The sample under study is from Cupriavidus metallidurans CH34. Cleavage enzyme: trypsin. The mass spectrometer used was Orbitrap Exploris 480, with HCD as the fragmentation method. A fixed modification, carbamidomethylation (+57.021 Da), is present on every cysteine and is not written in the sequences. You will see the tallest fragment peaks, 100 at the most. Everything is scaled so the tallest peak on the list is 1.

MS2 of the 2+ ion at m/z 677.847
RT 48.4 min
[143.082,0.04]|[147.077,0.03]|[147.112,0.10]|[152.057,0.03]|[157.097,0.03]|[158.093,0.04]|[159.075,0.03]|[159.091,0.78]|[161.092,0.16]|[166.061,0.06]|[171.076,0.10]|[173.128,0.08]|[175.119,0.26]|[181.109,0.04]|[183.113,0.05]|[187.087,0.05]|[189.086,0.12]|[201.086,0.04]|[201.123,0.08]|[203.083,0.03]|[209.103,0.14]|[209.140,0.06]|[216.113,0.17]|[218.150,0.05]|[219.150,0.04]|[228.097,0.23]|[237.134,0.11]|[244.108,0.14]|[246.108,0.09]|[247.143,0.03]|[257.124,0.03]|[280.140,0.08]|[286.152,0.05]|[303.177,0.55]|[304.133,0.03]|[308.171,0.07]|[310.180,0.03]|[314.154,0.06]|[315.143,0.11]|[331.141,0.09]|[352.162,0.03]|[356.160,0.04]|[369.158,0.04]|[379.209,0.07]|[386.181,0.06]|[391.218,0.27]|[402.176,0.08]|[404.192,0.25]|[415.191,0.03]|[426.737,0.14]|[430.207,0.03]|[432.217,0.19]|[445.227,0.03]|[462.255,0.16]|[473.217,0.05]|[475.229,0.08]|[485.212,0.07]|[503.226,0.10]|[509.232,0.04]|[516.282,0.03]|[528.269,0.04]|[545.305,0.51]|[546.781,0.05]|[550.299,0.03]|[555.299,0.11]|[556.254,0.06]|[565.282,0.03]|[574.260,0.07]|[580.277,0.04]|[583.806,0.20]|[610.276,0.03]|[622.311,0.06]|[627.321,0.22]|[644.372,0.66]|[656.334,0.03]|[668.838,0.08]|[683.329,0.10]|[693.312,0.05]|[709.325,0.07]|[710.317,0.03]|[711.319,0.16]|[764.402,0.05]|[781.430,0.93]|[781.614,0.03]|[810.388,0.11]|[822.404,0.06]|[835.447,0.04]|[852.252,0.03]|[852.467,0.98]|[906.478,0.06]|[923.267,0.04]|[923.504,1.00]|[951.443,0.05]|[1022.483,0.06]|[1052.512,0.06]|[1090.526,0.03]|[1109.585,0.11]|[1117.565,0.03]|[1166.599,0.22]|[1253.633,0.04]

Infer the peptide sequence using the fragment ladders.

Precursor neutral mass is 1353.679 Da (m/z 677.847, charge state 2+).

From a start of water plus a proton (19.018), the y ions read from the C-terminal end:
y1 175.119: +156.101 = R
y2 303.177: +128.058 = Q
y3 432.217: +129.040 = E
y4 545.305: +113.088 = L/I
y5 644.372: +99.067 = V
y6 781.430: +137.058 = H
y7 852.467: +71.037 = A
y8 923.504: +71.037 = A
y9 1109.585: +186.081 = W
y10 1166.599: +57.014 = G
y11 1253.633: +87.034 = S
Difference between MH+ and the last y ion: 101.05 = T

b series, N-terminal residue first, counted from a proton (1.007):
b2 189.086: +188.079 = a gap (could be G + M, or S + T, in either order)
b3 246.108: +57.022 = G
b5 503.226: +257.118 = a gap (could be A + W, or E + K, or E + Q, in either order)
b6 574.260: +71.034 = A
b7 711.319: +137.059 = H
b8 810.388: +99.069 = V
b10 1052.512: +242.124 = a gap (could be E + L/I, or K + N, in either order)
Taking water and the last b ion from MH+ leaves 284.16 = a gap (could be Q + R, in either order)

For the matched peptide, TSGWAAHVIEQR, the calculated mass is 1353.679 Da. The steps do not tell L from I, so the letters chosen there are not shown by the ladders.

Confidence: 99%
Annotated peaks:
mz,ion
175.119,y1
303.177,y2
432.217,y3
545.305,y4
644.372,y5
781.430,y6
391.218,y6(2+)
852.467,y7
426.737,y7(2+)
923.504,y8
462.255,y8(2+)
1109.585,y9
555.299,y9(2+)
1166.599,y10
583.806,y10(2+)
1253.633,y11
627.321,y11(2+)
189.086,b2
246.108,b3
503.226,b5
574.260,b6
711.319,b7
356.160,b7(2+)
810.388,b8
1052.512,b10
158.093,y1-NH3
286.152,y2-NH3
415.191,y3-NH3
764.402,y6-NH3
835.447,y7-NH3
906.478,y8-NH3
546.781,y9-NH3(2+)
171.076,b2-H2O
228.097,b3-H2O
485.212,b5-H2O
556.254,b6-H2O
693.312,b7-H2O
161.092,a2
475.229,a5
683.329,a7
668.838,parent-H2O(2+)
143.082,internal AA
181.109,internal AH-CO
209.103,internal AH
209.140,internal HV-CO
216.113,internal GW-CO
237.134,internal HV
244.108,internal GW
280.140,internal AAH
308.171,internal AHV
315.143,internal GWA
331.141,internal SGW
379.209,internal AAHV
386.181,internal GWAA
402.176,internal SGWA
159.091,Imm-W
Likely also present: VTMAEIEASM[+15.9949]QK (2+, m/z 677.32): y1 147.112, b2 201.123, y5 580.277, y7 822.404, y8 951.443, y9 1022.483